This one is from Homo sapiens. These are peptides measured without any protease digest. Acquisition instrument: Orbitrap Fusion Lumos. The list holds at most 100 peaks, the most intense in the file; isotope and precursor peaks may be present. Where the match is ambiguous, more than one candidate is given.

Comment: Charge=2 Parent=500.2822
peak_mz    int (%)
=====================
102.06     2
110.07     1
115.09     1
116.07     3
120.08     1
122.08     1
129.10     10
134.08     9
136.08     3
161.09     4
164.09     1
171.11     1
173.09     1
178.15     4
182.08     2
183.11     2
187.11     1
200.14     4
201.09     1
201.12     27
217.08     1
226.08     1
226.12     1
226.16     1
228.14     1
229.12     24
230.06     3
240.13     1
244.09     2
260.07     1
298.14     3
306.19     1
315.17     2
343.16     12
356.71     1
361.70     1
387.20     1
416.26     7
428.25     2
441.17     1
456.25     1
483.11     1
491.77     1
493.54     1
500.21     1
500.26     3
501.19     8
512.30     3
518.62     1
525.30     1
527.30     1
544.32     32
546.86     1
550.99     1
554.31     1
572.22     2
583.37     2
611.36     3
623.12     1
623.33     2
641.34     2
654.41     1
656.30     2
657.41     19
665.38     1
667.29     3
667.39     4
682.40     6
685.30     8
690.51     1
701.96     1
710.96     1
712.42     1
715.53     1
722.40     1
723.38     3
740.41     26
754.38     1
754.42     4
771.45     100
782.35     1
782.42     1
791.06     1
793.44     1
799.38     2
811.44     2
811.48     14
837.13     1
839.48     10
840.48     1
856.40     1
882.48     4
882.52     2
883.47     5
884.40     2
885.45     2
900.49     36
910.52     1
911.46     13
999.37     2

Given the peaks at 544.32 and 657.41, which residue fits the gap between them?
The residue matching the gap of 113.09 is leucine or isoleucine (L/I), residue mass 113.08.

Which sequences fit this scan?
VENIQRVAA
Confidence: 0.99

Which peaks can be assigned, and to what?
  771.45 y7
  900.49 y8
  544.32 y5
  201.12 a2
  740.41 b6
  229.12 b2
  657.41 y6
  811.48 a7
  343.16 b3
  839.48 b7
  416.26 y4
  883.47 y8-17
  200.14 int NI-28
  754.42 y7-17
  161.09 y2
  882.48 y8-18
  512.30 int NIQR
  723.38 b6-17
  882.52 a8
  315.17 a3
  428.25 a4
  102.06 immonium E
  244.09 int EN
  722.40 b6-18
  491.77 parent-17^2
  456.25 b4
  228.14 int NI
  527.30 y5-17
  171.11 int VA
  712.42 a6
  910.52 b8
  361.70 b6-18^2
  840.48 b7 isotope
  226.08 int EN-18

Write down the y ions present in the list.
y2, y4, y5, y6, y7 and y8.